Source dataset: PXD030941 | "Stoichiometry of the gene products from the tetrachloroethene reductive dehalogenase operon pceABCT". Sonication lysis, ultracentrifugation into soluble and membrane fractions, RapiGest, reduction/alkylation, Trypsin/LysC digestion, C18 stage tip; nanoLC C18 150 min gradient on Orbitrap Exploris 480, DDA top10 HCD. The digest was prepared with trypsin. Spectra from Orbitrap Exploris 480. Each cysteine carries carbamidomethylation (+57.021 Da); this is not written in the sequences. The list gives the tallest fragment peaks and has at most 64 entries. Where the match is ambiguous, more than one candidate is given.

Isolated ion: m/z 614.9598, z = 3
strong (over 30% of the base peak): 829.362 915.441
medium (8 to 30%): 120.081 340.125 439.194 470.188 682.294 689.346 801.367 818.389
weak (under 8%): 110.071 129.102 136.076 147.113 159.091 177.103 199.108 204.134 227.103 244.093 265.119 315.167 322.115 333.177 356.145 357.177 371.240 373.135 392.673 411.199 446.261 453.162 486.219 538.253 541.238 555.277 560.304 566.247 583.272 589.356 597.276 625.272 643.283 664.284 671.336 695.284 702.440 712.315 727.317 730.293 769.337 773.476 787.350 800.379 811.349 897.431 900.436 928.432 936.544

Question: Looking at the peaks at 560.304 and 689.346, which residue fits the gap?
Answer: Delta = 129.042; match: glutamate (E) (residue mass 129.043).

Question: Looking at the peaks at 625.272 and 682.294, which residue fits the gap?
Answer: The gap equals 57.022 and corresponds to glycine (G), which has a residue mass of 57.021.

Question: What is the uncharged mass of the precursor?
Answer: 1841.858 Da; that is (m/z − 1.00728) times 3.

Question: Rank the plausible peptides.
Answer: DSHVWGFVPEENIEGK (99%)

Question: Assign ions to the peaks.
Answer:
- immonium H, 110.071
- immonium F, 120.081
- y1-H2O, 129.102
- y1, 147.113
- immonium W, 159.091
- internal PE-CO, 199.108
- y2, 204.134
- internal PE, 227.103
- internal EN, 244.093
- y3-H2O, 315.167
- b3-H2O, 322.115
- y3, 333.177
- b3, 340.125
- internal PEE, 356.145
- internal ENI, 357.177
- internal EEN, 373.135
- a4, 411.199
- b4, 439.194
- y4, 446.261
- internal PEEN, 470.188
- internal EENI, 486.219
- y5, 560.304
- internal PEENI, 583.272
- a5, 597.276
- b5, 625.272
- b6-H2O, 664.284
- y6-H2O, 671.336
- b6, 682.294
- y6, 689.346
- internal PEENIE, 712.315
- y7-H2O, 800.379
- y7-NH3, 801.367
- b7-H2O, 811.349
- y7, 818.389
- b7, 829.362
- y8-H2O, 897.431
- a8, 900.436
- y8, 915.441
- b8, 928.432

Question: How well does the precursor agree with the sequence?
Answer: Calculated m/z 614.9601 implies an error of -0.5 ppm.

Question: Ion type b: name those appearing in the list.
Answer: b3, b4, b5, b6, b7 and b8.

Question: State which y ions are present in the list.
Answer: y1, y2, y3, y4, y5, y6, y7 and y8.

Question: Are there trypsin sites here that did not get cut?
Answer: Missed sites: 0.